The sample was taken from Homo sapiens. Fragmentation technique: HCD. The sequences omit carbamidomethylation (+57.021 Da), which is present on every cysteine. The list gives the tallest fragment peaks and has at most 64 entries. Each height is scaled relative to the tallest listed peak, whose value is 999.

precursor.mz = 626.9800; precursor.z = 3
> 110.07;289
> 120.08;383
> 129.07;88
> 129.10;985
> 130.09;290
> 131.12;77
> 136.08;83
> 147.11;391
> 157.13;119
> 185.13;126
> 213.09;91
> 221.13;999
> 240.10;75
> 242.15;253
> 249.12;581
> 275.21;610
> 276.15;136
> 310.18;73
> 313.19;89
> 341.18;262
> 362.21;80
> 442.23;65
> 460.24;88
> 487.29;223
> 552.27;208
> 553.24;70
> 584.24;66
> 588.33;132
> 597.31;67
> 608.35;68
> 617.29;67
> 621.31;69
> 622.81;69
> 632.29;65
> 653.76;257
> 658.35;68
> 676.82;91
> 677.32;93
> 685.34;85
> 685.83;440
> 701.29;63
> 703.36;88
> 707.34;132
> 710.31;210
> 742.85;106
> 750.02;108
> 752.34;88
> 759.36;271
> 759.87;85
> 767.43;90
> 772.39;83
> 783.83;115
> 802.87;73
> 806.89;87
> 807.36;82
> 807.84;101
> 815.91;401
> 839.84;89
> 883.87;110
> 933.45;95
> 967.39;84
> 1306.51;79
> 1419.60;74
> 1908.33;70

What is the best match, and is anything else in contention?
- TFLFHGN(+0.98)KTEDTPDKK [secure, 99%]

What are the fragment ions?
147.11 -> y1, 275.21 -> y2, 487.29 -> y4, 588.33 -> y5, 933.45 -> y8, 617.29 -> y11++, 685.83 -> y12++, 759.36 -> y13++, 815.91 -> y14++, 249.12 -> b2, 362.21 -> b3, 703.36 -> b6, 802.87 -> b14++, 129.10 -> y1-H2O, 130.09 -> y1-NH3, 676.82 -> y12-H2O++, 677.32 -> y12-NH3++, 806.89 -> y14-H2O++, 685.34 -> b6-H2O, 221.13 -> a2, 213.09 -> internal PD, 341.18 -> internal PDK, 442.23 -> internal TPDK, 110.07 -> H immonium, 120.08 -> F immonium

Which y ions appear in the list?
y1, y2, y4, y5, y8, y11, y12, y13 and y14.

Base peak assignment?
The m/z 221.13 peak is a2, meaning the first 2 residues (TF), charge 1+, minus CO.

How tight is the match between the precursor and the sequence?
Error in ppm: +1.2 (calculated m/z 626.9793).

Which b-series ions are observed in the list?
b2, b3, b6 and b14.